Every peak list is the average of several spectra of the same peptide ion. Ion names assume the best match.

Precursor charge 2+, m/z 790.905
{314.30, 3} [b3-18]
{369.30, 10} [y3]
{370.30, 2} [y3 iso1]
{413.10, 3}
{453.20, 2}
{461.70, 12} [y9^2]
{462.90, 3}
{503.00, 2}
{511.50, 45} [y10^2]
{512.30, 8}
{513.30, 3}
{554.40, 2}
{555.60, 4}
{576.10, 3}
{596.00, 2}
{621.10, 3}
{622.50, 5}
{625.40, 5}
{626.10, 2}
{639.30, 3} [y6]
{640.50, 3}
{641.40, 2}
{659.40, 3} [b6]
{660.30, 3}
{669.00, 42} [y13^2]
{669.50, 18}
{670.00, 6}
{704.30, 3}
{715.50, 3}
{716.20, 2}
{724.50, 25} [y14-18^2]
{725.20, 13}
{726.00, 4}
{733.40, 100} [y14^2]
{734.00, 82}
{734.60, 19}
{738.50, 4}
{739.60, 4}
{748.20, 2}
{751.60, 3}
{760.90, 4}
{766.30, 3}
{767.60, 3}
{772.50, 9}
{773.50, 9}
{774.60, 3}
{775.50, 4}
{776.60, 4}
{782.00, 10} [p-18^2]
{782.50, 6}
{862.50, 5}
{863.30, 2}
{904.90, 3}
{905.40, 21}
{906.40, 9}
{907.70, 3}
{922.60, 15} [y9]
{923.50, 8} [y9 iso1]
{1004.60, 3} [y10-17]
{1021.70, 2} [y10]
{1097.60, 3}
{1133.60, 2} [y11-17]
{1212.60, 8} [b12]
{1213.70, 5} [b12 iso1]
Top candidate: DESVEVPSVGGRPPR
Match probability: 99%
Elemental formula: C66H109N21O24
From protein: Cell division protein FtsA (ftsA, P0ABH0)
Organism: Escherichia coli
Residues whose order the peaks leave open: S3-E5, P7-V9, G10-R12, P13-R15

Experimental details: The biological material was derived from Escherichia coli. Fragmentation was carried out by CID. MS2 resolution: low (0.5 m/z tolerance).